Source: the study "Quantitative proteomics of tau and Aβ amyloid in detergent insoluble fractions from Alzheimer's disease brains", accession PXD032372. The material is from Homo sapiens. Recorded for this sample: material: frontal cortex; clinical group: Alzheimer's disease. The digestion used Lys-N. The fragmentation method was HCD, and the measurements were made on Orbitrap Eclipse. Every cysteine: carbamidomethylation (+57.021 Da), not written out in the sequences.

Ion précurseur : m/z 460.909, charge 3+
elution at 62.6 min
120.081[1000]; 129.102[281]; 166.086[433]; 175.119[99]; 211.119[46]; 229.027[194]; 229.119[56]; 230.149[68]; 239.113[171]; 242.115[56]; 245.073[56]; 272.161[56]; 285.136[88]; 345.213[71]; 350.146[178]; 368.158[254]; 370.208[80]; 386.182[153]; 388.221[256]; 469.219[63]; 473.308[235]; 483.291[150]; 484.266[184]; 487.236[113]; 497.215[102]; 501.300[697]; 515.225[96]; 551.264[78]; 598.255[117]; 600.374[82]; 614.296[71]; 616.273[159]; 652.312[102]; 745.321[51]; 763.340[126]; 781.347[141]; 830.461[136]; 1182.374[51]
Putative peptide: KTTGIVETHFTF [0.99]
Elemental formula: C64H97N15O19
Monoisotopic mass: 1379.7085 Da
Matched intensity: 77%
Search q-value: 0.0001
Residues the ladder does not order: K1-T2, T3-G4, F10-T11
Labelled peaks: 166.086 is y1; 551.264 is y4; 652.312 is y5; 781.347 is y6; 230.149 is b2; 388.221 is b4; 501.300 is b5; 600.374 is b6; 830.461 is b8; 484.266 is b9^2+; 763.340 is y6-H2O; 370.208 is b4-H2O; 483.291 is b5-H2O; 473.308 is a5; 211.119 is int(TH-CO); 229.119 is int(VE); 239.113 is int(TH); 272.161 is int(TGI); 285.136 is int(HF); 350.146 is int(ETH-H2O); 368.158 is int(ETH); 386.182 is int(THF); 515.225 is int(ETHF); 120.081 is imm(F)